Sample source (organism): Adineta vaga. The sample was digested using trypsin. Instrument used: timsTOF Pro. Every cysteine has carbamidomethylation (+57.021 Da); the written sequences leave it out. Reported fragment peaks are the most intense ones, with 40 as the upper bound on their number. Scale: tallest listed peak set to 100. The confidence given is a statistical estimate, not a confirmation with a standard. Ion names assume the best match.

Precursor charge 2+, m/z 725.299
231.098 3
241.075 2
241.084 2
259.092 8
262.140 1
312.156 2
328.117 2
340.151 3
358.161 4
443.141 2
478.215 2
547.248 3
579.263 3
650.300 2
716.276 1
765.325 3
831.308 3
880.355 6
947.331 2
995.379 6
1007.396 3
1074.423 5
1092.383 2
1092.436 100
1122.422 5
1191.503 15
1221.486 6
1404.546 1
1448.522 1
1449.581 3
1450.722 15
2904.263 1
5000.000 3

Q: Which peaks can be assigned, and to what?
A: 231.098 = a(2) | 241.084 = b(2)-H2O | 259.092 = b(2) | 262.140 = y(2) | 312.156 = internal-VPD | 340.151 = b(3)-H2O | 358.161 = b(3) | 443.141 = internal-PDDD | 478.215 = y(4) | 579.263 = y(5) | 650.300 = y(6) | 765.325 = y(7) | 880.355 = y(8) | 995.379 = y(9) | 1074.423 = y(10)-H2O | 1092.436 = y(10) | 1191.503 = y(11) | 1449.581 = precursor

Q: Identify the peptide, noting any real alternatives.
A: {"EEVPDDDATTDDK": "very strong"}

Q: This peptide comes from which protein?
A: Histidine kinase/HSP90-like ATPase domain-containing protein (EDS130_LOCUS9389, A0A813Z1U4, Adineta ricciae), residues 300 to 312 (other genes whose proteins hold it: 1).

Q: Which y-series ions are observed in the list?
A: y2, y4, y5, y6, y7, y8, y9, y10 and y11.

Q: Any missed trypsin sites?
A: No, none.

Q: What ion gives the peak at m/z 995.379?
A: That peak, m/z 995.379, is y(9): the last 9 residues (DDDATTDDK), charge 1+.